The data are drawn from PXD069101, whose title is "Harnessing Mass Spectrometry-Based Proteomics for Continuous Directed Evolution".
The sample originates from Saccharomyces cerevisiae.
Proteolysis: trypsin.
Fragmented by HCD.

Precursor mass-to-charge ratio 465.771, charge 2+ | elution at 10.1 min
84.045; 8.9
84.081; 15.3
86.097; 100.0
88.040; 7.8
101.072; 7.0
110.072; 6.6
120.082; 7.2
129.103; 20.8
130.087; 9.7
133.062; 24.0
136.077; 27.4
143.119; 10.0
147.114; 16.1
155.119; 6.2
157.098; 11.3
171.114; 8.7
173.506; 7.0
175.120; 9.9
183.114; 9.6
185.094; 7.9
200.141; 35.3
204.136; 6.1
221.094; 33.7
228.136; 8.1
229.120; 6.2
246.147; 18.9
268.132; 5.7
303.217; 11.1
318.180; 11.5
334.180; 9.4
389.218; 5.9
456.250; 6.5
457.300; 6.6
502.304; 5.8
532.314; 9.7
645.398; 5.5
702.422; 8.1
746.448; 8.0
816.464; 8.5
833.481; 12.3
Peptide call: PSTLTINGK [high, 99%]
PTMs: none
Elemental formula: C40H71N11O14
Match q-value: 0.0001
Measured neutral mass: 929.527 Da
Stretches of unproven order: T5-I6
Assigned peaks:
mz,ion
84.08,imm(K-NH3)
86.10,imm(L/I)
129.10,y1-H2O
130.09,y1-NH3
147.11,y1
157.10,a2
185.09,b2
204.14,y2
268.13,b3-H2O
318.18,y3
532.31,y5
645.40,y6
746.45,y7
833.48,y8